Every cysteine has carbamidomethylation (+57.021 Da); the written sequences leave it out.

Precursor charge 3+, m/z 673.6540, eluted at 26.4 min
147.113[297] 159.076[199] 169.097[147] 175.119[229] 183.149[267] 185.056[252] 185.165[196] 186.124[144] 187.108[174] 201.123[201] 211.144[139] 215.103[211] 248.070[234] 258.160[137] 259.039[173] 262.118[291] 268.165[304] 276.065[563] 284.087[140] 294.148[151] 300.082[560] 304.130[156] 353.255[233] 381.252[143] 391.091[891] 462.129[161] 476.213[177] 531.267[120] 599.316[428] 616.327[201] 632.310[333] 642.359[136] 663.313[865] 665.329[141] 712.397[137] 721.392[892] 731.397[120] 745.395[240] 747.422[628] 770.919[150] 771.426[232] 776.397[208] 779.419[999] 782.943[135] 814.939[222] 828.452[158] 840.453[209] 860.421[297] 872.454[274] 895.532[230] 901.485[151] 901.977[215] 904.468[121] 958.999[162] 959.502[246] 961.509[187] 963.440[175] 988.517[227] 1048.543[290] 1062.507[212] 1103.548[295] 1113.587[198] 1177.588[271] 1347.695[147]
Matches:
1. DCDAPLGIESGKIPNSAM[+15.9949]K (0.99)
Modifications: oxidation on M18
Elemental formula: C83H139N23O31S2
Monoisotopic mass: 2017.9449 Da
Error: -2.3 ppm
Matched intensity: 47%
Precursor neutral mass: 2017.940 Da
Peak labels: 147.113: y1, 248.070: a2, 268.165: internal-PLG, 276.065: b2, 294.148: y2, 381.252: internal-PLGI, 391.091: b3, 462.129: b4, 599.316: y6-CH4SO, 663.313: y6, 712.397: y7-CH4SO, 747.422: y15-CH4SO^2, 776.397: y7, 779.419: y15^2, 782.943: y16-CH4SO^2, 814.939: y16^2, 840.453: y17-CH4SO^2, 872.454: y17^2, 961.509: y9, 1048.543: y10, 1113.587: y11-CH4SO, 1177.588: y11, 1347.695: y13

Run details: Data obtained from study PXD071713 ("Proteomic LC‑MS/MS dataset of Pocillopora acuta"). The sample analysed here came from Pocillopora acuta. Experimental condition: material: whole larvae (pool of 10); time: stage 4 settler. The peptides come from proteins digested with trypsin. MS/MS on Q Exactive HF, fragmentation by HCD.